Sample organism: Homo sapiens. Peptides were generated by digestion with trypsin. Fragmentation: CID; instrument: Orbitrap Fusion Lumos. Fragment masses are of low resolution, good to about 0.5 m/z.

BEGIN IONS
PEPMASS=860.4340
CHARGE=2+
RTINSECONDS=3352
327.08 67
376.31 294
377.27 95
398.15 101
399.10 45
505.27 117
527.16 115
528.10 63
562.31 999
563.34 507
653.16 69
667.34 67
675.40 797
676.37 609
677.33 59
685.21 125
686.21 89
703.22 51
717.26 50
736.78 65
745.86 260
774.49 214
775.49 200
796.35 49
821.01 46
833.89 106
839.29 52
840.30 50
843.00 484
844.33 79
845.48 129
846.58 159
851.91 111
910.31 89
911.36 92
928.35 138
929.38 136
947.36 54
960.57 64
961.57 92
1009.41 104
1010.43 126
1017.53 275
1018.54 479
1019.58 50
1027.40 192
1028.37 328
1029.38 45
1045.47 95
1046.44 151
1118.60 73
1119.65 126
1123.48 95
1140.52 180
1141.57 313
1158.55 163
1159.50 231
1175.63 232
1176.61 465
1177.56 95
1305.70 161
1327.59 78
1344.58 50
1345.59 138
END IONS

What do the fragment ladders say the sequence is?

The uncharged mass of the precursor at m/z 860.4340 (2+) is 1718.853 Da.

The y ladder begins at 19.018 (water plus a proton) and is read from the C-terminus:
y1 376.31: +357.29 = K(+229.16)
y2 505.27: +128.96 = E
y3 562.31: +57.04 = G
y4 675.40: +113.09 = L/I
y5 774.49: +99.09 = V
y6 845.48: +70.99 = A
y7 960.57: +115.09 = D
y8 1017.53: +56.96 = G
y9 1118.60: +101.07 = T
y10 1175.63: +57.03 = G
Intact peptide (MH+) less the final y ion: 544.23 = a stretch that the mass alone does not identify

b-ion series, N-terminus onward, starting at 1.007 (a proton):
b? 703.22: +702.21 = a stretch that the mass alone does not identify
b? 1045.47: +342.25 = a gap that could be R + W
b? 1158.55: +113.08 = L/I
b? 1344.58: +186.03 = a gap that could be W, or A + D, or E + G, or S + V
From the last b ion up to MH+ less water: 357.27 = K(+229.16)

So far the sequence reads [gap 544.23]GTGDAVLGEK[+229.1629], with masses in place of the unread parts. Mass does not tell L from I, so L stands for either.

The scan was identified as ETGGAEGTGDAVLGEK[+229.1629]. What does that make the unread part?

Gap 544.23 -> ETGGAE (544.213)
Calculated mass 1718.853 Da; observed 1718.853 Da.

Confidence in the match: almost certain
Peak assignments: 376.31 (y1) | 505.27 (y2) | 562.31 (y3) | 675.40 (y4) | 774.49 (y5) | 845.48 (y6) | 960.57 (y7) | 1017.53 (y8) | 1118.60 (y9) | 1175.63 (y10) | 745.86 (y14++) | 796.35 (y15++) | 703.22 (b8) | 1045.47 (b12) | 1158.55 (b13) | 1344.58 (b15) | 327.08 (b4-H2O) | 398.15 (b5-H2O) | 527.16 (b6-H2O) | 685.21 (b8-H2O) | 928.35 (b11-H2O) | 1027.40 (b12-H2O) | 1140.52 (b13-H2O) | 1327.59 (b15-NH3) | 377.27 (y1 13C)